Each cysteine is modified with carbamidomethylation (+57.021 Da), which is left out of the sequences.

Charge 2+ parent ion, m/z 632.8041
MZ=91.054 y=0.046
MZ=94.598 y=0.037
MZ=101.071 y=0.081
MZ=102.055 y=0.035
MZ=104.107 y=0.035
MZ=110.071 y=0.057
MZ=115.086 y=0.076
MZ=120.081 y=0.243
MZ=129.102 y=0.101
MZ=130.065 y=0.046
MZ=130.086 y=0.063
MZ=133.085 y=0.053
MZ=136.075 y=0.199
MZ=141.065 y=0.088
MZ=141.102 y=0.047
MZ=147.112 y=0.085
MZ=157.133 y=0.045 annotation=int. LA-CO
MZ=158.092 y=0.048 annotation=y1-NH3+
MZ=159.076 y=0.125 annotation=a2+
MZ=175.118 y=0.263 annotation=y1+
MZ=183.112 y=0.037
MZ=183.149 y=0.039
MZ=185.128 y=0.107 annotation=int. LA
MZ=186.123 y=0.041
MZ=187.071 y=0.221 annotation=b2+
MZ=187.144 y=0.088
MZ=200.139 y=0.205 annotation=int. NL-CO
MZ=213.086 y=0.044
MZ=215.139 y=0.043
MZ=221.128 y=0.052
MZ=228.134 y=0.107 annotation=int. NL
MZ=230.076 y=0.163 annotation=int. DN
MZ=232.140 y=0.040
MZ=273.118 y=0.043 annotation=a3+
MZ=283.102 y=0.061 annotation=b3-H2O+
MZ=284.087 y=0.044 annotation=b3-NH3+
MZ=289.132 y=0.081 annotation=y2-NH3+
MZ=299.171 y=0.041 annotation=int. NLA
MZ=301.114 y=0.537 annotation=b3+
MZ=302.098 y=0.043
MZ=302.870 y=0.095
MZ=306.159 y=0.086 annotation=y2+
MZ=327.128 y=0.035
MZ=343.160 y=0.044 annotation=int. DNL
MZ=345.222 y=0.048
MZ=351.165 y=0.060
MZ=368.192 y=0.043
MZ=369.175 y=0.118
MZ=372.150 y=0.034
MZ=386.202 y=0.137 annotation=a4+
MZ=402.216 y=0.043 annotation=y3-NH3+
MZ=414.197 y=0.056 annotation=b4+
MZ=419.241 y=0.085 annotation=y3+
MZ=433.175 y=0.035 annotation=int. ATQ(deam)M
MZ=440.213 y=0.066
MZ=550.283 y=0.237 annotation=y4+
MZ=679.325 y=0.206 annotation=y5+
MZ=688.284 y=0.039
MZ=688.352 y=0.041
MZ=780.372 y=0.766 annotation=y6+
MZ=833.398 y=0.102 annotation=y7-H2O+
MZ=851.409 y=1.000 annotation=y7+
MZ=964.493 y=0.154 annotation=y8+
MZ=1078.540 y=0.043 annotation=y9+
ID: ADNLATQ(deam)MLMR, probability 99%
Theoretical neutral mass: 1263.5951 Da | Mass error: -1.2 ppm | Intensity explained: 69% | Cleavages seen: 9 of 10 | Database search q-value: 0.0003 | Protein's organism: Mus musculus | Order not fixed by the main ion series: A1-D2

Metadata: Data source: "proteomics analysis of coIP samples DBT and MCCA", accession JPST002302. Taxon: Mus musculus. The digest was prepared with trypsin. Note that the data were acquired on Q Exactive with HCD fragmentation.